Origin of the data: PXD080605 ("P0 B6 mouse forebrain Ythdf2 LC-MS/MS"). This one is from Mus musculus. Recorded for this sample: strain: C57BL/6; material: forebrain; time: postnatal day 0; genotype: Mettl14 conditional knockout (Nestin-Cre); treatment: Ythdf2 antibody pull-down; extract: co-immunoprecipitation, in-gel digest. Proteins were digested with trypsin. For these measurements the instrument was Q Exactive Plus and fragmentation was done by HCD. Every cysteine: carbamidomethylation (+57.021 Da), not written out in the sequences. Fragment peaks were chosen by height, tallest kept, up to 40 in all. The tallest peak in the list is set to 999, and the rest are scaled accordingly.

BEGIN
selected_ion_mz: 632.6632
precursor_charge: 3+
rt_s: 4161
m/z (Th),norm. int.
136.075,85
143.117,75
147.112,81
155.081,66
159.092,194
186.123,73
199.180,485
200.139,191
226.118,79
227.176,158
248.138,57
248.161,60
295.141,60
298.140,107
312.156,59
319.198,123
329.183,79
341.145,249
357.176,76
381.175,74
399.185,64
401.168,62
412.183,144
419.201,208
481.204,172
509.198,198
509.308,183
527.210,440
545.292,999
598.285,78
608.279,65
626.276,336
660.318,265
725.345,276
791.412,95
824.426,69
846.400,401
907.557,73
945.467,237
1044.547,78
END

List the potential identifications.
  IIPGADADVVVWDPEATK: confident, 99%

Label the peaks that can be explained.
545.292: y5
199.180: a2
527.210: internal PGADAD
846.400: y7
660.318: y6
341.145: internal PGAD
945.467: y8
159.092: imm. W
227.176: b2
412.183: internal PGADA
319.198: y3
298.140: internal PEA
147.112: y1
226.118: internal PGA
1044.547: y9
155.081: internal PG
399.185: internal PEAT
401.168: internal DADV
248.161: y2

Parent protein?
Dihydropyrimidinase-related protein 5 (Dpysl5, Q9EQF6), residues 394 to 411.